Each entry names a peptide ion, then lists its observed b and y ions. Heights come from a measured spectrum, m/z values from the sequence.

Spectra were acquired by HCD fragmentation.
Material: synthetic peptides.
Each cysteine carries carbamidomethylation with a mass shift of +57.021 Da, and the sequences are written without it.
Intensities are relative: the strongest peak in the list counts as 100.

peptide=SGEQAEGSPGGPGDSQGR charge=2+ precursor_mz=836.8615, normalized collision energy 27
175.12 ... 1% y1
232.14 ... 5% y2
274.10 ... 6% b3
360.20 ... 2% y3
402.16 ... 9% b4
447.23 ... 8% y4
464.22 ... 2% y10++
473.20 ... 11% b5
562.26 ... 1% y5
602.24 ... 12% b6
636.28 ... 2% y14++
659.26 ... 4% b7
700.31 ... 5% y15++
716.33 ... 13% y7
746.30 ... 21% b8
764.83 ... 1% y16++
773.35 ... 8% y8
830.38 ... 6% y9
900.37 ... 2% b10
927.43 ... 100% y10
957.39 ... 4% b11
1014.46 ... 11% y11
1054.44 ... 2% b12
1071.48 ... 35% y12
1200.52 ... 19% y13
1226.49 ... 1% b14
1271.56 ... 12% y14

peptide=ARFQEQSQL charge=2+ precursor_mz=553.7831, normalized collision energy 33
132.10 ... 19% y1
228.15 ... 18% b2
252.14 ... 3% b4++
260.16 ... 9% y2
316.66 ... 20% b5++
347.19 ... 5% y3
375.21 ... 10% b3
380.69 ... 12% b6++
424.21 ... 13% b7++
503.27 ... 65% b4
632.32 ... 100% b5
760.37 ... 99% b6
847.41 ... 46% b7
975.46 ... 30% b8

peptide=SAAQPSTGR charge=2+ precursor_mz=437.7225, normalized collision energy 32
159.08 ... 23% b2
175.12 ... 29% y1
230.11 ... 11% b3
232.14 ... 3% y2
259.14 ... 5% y5++
333.19 ... 3% y3
420.22 ... 5% y4
517.27 ... 100% y5
645.33 ... 8% y6
716.37 ... 11% y7

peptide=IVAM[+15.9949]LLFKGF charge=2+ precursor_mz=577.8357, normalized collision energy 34
166.09 ... 13% y1
213.16 ... 85% b2
223.11 ... 14% y2
284.20 ... 23% b3
351.20 ... 51% y3
431.23 ... 23% b4
436.24 ... 6% y7++
471.76 ... 5% y8++
498.27 ... 46% y4
521.29 ... 7% y9++
544.32 ... 16% b5
611.36 ... 30% y5
657.40 ... 6% b6
724.44 ... 42% y6
871.47 ... 16% y7
942.51 ... 100% y8
1041.58 ... 19% y9

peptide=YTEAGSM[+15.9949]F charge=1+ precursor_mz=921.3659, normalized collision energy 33
265.12 ... 33% b2
313.12 ... 100% y2
394.16 ... 28% b3
400.15 ... 34% y3
457.18 ... 19% y4
465.20 ... 13% b4
522.22 ... 7% b5
528.21 ... 29% y5
609.25 ... 11% b6
657.25 ... 5% y6

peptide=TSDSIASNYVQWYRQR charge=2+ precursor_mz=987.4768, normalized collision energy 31
175.12 ... 18% y1
189.09 ... 4% b2
303.18 ... 7% y2
304.11 ... 5% b3
391.15 ... 14% b4
459.28 ... 2% y3
504.23 ... 3% b5
575.27 ... 3% b6
599.81 ... 3% y8++
622.34 ... 2% y4
656.83 ... 2% y9++
662.30 ... 1% b7
700.35 ... 4% y10++
735.87 ... 6% y11++
792.41 ... 6% y12++
808.42 ... 3% y5
835.92 ... 100% y13++
893.44 ... 7% y14++
936.48 ... 4% y6
936.95 ... 3% y15++
939.41 ... 3% b9
1035.55 ... 2% y7
1198.61 ... 2% y8
1312.65 ... 2% y9
1399.69 ... 2% y10
1470.72 ... 3% y11
1671.78 ... 2% b14
1799.83 ... 2% b15

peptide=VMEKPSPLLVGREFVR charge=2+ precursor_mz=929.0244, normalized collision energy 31
175.12 ... 31% y1
231.12 ... 13% b2
274.19 ... 2% y2
360.16 ... 11% b3
421.26 ... 13% y3
550.30 ... 3% y4
585.31 ... 2% b5
672.34 ... 3% b6
685.40 ... 30% y12++
749.45 ... 100% y13++
813.97 ... 9% y14++
862.49 ... 4% y7
879.49 ... 10% y15++
1094.63 ... 2% b10
1185.71 ... 5% y10
1369.80 ... 26% y12
1436.79 ... 4% b13
1682.93 ... 6% b15

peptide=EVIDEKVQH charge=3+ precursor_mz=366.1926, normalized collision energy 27
156.08 ... 55% y1
229.12 ... 20% b2
256.15 ... 10% y4++
284.14 ... 11% y2
320.67 ... 27% y5++
378.19 ... 100% y6++
383.20 ... 21% y3
434.73 ... 47% y7++
511.30 ... 22% y4
640.34 ... 20% y5
755.37 ... 42% y6